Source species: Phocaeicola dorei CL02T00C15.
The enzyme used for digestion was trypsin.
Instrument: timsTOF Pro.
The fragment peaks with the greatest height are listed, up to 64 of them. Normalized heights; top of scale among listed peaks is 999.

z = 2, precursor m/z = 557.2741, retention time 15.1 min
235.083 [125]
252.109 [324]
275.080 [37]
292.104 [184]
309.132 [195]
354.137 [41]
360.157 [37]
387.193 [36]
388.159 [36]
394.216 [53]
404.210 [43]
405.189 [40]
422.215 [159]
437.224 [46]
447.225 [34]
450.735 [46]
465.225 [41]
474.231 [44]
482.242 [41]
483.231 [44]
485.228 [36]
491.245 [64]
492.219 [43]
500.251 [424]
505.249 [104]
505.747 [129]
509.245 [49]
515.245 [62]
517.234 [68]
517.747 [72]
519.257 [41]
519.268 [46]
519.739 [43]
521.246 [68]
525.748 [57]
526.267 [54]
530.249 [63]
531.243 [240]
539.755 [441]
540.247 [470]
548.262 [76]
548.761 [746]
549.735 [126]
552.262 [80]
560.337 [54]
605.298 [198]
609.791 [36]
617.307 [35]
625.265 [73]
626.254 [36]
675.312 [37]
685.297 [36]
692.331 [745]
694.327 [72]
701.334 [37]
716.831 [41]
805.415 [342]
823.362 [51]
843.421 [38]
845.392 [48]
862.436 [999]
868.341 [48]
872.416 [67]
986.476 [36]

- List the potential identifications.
  NHGISGGNTTR (firm)

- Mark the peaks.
  235.08: b2-NH3, 252.11: b2, 292.10: b3-NH3, 309.13: b3, 394.22: a4, 405.19: b4-NH3, 422.22: b4, 474.23: y4-NH3, 492.22: b5-NH3, 500.25: y10^2, 509.25: b5, 548.26: p-H2O^2, 548.76: p-NH3^2, 605.30: y6, 692.33: y7, 805.42: y8, 862.44: y9

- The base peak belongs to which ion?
  m/z: 862.436 | Ion: y9 | Description: the last 9 residues (GISGGNTTR), charge 1+

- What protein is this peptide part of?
  S9 family peptidase (QNN11_06505, A0AA95KX61), residues 708 to 718 (shared; other genes: 2).